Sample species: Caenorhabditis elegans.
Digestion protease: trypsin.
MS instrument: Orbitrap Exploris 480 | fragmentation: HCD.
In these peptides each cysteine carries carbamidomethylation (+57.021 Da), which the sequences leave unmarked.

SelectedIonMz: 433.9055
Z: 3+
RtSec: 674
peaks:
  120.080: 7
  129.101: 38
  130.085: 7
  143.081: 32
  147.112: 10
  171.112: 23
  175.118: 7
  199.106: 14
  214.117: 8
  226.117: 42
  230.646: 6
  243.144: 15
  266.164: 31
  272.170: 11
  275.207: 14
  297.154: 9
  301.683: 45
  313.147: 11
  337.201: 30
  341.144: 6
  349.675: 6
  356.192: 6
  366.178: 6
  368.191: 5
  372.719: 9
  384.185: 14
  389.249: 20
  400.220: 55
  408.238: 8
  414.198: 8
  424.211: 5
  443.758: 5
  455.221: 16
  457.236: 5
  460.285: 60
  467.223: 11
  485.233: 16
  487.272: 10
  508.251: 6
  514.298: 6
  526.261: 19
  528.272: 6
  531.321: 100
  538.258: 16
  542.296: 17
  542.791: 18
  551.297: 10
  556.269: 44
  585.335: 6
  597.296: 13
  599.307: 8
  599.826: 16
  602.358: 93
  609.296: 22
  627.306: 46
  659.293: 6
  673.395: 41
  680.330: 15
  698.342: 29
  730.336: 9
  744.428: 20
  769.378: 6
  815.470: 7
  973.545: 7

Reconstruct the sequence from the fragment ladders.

The 3+ precursor ion, m/z 433.9055, has neutral mass 1298.695 Da.

Beginning at water plus a proton (19.018), read the y ions from the C-terminus:
y1 147.112: +128.094 = K
y2 275.207: +128.095 = K
y3 389.249: +114.042 = N
y4 460.285: +71.036 = A
y5 531.321: +71.036 = A
y6 602.358: +71.037 = A
y7 673.395: +71.037 = A
y8 744.428: +71.033 = A
y9 815.470: +71.042 = A
y11 973.545: +158.075 = a gap, perhaps A + S, or G + T
Last y -> MH+ (whole peptide): 326.16 = unidentified residues

Take a proton (1.007) as the start and read the b series from the N-terminus:
b2 199.106: +198.099 = a gap, perhaps P + T
b4 414.198: +215.092 = a gap, perhaps N + T, or Q + S
b5 485.233: +71.035 = A
b6 556.269: +71.036 = A
b7 627.306: +71.037 = A
b8 698.342: +71.036 = A
b9 769.378: +71.036 = A

The complement of y 973.545 lies 128.06 from b 199.106: Q
The complement of y 973.545 lies 87.03 from b 414.198: S

Sequence with mass gaps: (198.099 Da)QSAAAAAAANKK.

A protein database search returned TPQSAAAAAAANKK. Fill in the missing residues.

TP accounts for the 198.099 gap (calc. 198.100).
Calculated mass 1298.694 Da; observed 1298.695 Da.

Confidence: almost certain
Peak assignments: {"147.112": "y1", "275.207": "y2", "389.249": "y3", "460.285": "y4", "230.646": "y4²⁺", "531.321": "y5", "266.164": "y5²⁺", "602.358": "y6", "301.683": "y6²⁺", "673.395": "y7", "337.201": "y7²⁺", "744.428": "y8", "372.719": "y8²⁺", "815.470": "y9", "408.238": "y9²⁺", "443.758": "y10²⁺", "973.545": "y11", "487.272": "y11²⁺", "551.297": "y12²⁺", "599.826": "y13²⁺", "400.220": "y13³⁺", "199.106": "b2", "414.198": "b4", "485.233": "b5", "556.269": "b6", "627.306": "b7", "698.342": "b8", "769.378": "b9", "129.101": "y1-H2O", "130.085": "y1-NH3", "514.298": "y5-NH3", "585.335": "y6-NH3", "542.296": "y12-H2O²⁺", "542.791": "y12-NH3²⁺", "467.223": "b5-H2O", "538.258": "b6-H2O", "609.296": "b7-H2O", "680.330": "b8-H2O", "171.112": "a2", "457.236": "a5", "528.272": "a6", "599.307": "a7", "143.081": "internal AA", "214.117": "internal AAA", "226.117": "internal PQ", "243.144": "internal NK", "313.147": "internal PQS", "384.185": "internal PQSA", "455.221": "internal PQSAA", "526.261": "internal PQSAAA"}